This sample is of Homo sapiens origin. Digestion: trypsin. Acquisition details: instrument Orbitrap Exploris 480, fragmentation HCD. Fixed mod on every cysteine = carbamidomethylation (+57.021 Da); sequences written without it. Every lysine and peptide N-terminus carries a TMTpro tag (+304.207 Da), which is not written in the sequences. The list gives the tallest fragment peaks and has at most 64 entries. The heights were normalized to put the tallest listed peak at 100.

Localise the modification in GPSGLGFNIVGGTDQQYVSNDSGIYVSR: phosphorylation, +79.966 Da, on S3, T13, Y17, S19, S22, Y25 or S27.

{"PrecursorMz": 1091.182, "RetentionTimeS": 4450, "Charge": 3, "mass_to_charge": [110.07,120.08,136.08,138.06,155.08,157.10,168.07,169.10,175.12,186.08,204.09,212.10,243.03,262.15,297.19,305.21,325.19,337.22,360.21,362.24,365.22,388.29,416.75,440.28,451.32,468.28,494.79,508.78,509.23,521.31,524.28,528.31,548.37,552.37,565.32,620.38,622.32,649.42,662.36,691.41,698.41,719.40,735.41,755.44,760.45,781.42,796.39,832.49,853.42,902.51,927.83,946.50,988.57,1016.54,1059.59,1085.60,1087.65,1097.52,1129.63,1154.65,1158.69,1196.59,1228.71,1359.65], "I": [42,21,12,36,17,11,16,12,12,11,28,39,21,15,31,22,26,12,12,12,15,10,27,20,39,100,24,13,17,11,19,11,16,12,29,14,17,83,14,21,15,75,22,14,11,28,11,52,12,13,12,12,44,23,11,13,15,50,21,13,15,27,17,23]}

The fragment evidence, b5+ at 796.39 and b6+ at 853.42, agrees with S3 but not with T13. The ion evidence from b5+ at 796.39, b6+ at 853.42 and y12+ at 1359.65 matches a modified S3 and not a modification on Y17. Supporting ion data: y10+ at 1097.52, y11+ at 1196.59 and y12+ at 1359.65. Fit: S3, not S19. Position of the modification: S3. Written out: GPS(ph)GLGFNIVGGTDQQYVSNDSGIYVSR.

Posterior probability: 90%
Peaks accounted for: 175.12 -> y1+, 262.15 -> y2+, 524.28 -> y4+, 781.42 -> y7+, 1097.52 -> y10+, 1196.59 -> y11+, 1359.65 -> y12+, 362.24 -> b1+, 796.39 -> b5+, 853.42 -> b6+, 528.31 -> b3-H3PO4+, 698.41 -> b5-H3PO4+, 755.44 -> b6-H3PO4+, 902.51 -> b7-H3PO4+, 1016.54 -> b8-H3PO4+, 1129.63 -> b9-H3PO4+, 1228.71 -> b10-H3PO4+, 120.08 -> imm. F, 136.08 -> imm. Y, 305.21 -> cleaved tag